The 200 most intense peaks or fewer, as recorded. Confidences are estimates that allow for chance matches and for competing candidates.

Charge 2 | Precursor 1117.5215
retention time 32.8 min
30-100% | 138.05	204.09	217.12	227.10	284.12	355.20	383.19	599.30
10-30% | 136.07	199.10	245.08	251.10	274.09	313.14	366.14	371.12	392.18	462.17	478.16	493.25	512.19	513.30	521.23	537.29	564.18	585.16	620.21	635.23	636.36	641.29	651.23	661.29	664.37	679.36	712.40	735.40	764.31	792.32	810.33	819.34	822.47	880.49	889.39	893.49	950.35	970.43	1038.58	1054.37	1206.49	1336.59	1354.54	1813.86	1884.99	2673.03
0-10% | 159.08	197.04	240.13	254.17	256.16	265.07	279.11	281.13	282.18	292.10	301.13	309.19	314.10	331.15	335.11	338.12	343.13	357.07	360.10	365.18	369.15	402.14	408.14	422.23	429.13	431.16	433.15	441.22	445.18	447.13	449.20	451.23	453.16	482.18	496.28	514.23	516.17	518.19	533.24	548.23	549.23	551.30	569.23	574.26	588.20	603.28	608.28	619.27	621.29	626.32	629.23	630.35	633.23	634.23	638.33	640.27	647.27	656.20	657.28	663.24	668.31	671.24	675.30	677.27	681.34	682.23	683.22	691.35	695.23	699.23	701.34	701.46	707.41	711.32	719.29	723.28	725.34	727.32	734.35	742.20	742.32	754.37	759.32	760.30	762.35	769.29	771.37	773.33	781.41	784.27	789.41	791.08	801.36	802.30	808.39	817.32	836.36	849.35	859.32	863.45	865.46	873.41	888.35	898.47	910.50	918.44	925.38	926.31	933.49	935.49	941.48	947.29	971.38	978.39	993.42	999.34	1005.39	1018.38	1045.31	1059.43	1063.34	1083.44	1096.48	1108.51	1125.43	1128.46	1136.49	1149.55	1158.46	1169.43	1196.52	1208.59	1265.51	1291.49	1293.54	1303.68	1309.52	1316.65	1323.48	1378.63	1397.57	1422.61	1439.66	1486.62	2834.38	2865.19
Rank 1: DEDSSYLDEAASAPAIPEGVPT
Assignment confidence: 0.90
Alternatives: none found
PTMs: none
Molecular formula: C95H144N22O40
Explained intensity: 29%
Cleavages seen: 12 of 21
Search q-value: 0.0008
Measured neutral mass: 2233.028 Da
Order not shown by the fragments: D1-E2, S5-L7, S12-A13, P14-A15, P17-V20, P21-T22
What each peak is:
  136.07 immonium Y
  199.10 y2-H2O
  217.12 y2
  240.13 internal-APA
  245.08 b2
  282.18 internal-PAI
  284.12 internal-PEG
  355.20 y4-H2O
  360.10 b3
  383.19 internal-PEGV
  392.18 internal-YLD
  429.13 b4-H2O
  447.13 b4
  516.17 b5-H2O
  521.23 internal-YLDE
  599.30 y6
  712.40 y7
  792.32 b7-H2O
  810.33 b7
  880.49 y9
  925.38 b8
  933.49 y10-H2O
  1038.58 y11
  1054.37 b9
  1108.51 parent-H2O++
  1125.43 b10
  1265.51 b12-H2O
  1354.54 b13

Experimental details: The sample material stems from Homo sapiens. Protease: none. Which instrument? TripleTOF 5600.